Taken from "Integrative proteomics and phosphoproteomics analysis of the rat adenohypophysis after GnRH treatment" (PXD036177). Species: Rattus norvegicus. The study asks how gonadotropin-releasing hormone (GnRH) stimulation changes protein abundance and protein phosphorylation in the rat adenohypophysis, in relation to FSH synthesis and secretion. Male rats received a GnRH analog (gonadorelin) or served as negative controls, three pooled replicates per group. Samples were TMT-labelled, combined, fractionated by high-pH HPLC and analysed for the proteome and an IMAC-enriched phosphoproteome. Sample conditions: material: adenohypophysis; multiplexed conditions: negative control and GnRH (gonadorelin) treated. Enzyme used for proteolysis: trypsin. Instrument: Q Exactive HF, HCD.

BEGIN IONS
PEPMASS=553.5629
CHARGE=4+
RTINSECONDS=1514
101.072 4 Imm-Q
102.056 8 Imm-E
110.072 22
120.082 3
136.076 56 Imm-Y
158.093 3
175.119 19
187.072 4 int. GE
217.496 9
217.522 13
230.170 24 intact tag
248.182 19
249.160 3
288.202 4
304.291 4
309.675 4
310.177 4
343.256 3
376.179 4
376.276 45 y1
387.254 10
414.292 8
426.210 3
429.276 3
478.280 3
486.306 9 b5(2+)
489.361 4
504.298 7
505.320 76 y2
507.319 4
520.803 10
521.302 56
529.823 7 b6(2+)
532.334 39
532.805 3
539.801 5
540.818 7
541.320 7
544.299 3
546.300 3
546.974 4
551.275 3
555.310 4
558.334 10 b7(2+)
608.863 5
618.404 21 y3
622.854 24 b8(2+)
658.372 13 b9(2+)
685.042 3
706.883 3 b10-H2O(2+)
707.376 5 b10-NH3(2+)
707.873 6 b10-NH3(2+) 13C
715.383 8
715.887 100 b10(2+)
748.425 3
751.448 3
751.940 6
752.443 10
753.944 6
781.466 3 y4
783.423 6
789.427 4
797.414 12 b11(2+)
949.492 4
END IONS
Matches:
1. [TMT6plex]-K[TMT6plex]AAQNSGEADYIEK[TMT6plex], 99%
Modified residues: a TMT 6/10/11-plex tag on the N-terminus, a TMT 6/10/11-plex tag on K1 and a TMT 6/10/11-plex tag on K14; Elemental formula: C88[13C]12H162N21[15N]3O31; Explained intensity: 54%; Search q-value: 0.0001; Species: Rattus norvegicus; Observed mass: 2210.222 Da